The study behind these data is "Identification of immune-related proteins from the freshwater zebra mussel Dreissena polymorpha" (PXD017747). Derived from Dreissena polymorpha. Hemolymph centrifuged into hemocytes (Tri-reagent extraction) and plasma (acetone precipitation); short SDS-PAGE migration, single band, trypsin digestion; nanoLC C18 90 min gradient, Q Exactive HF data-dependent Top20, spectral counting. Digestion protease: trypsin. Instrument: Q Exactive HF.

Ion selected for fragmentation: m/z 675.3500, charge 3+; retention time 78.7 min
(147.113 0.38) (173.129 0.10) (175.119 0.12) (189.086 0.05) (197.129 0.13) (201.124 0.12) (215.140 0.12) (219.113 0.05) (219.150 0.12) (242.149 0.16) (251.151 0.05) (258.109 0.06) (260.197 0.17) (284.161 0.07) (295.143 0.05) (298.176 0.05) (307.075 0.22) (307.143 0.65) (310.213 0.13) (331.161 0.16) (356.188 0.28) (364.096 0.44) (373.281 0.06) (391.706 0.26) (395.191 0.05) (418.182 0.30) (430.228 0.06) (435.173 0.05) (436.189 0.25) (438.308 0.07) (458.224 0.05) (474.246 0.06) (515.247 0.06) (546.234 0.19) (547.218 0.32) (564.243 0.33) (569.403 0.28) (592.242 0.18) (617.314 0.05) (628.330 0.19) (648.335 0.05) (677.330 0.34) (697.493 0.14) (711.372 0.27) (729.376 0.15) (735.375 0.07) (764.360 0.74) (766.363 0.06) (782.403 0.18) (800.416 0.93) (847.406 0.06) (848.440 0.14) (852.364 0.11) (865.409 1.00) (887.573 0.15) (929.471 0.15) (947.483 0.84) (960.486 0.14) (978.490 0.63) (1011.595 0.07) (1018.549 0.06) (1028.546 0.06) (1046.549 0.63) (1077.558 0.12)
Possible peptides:
* KSDPSLTAFVLTSLQEC[+57.0215]K (99%)
Formula: C88H146N22O30S
Matched intensity: 77%
Bond coverage: 14 of 17
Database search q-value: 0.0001
Measured neutral mass: 2023.028 Da
Order not fixed by the main ion series: K1-D3, P4-S5
Ion assignments: y1 +K 147.113 | y2 +C[+57.0215] 307.143 | y3 +E 436.189 | y4 +Q 564.243 | y5 +L 677.330 | y6 +S 764.360 | y7 +T 865.409 | y8 +L 978.490 | y9 +V 1077.558 | y11²⁺ +AF 648.335 | b3 +KSD 331.161 | b5 +PS 515.247 | b6 +L 628.330 | b7 +T 729.376 | b8 +A 800.416 | b9 +F 947.483 | b9²⁺ 474.246 | b10 +V 1046.549 | y4-H2O 546.234 | y4-NH3 547.218 | y7-H2O 847.406 | y8-H2O 960.486 | b7-H2O 711.372 | b7-H2O²⁺ 356.188 | b8-H2O 782.403 | b8-H2O²⁺ 391.706 | b9-H2O 929.471 | b10-H2O 1028.546 | a10 1018.549 | internal SL-CO 173.129 | internal TS 189.086 | internal LT-H2O 197.129 | internal SL 201.124 | internal LT 215.140 | internal AF 219.113 | internal LQ 242.149 | internal QE 258.109 | internal PSL 298.176 | internal TSLQ 430.228 | internal SLQE 458.224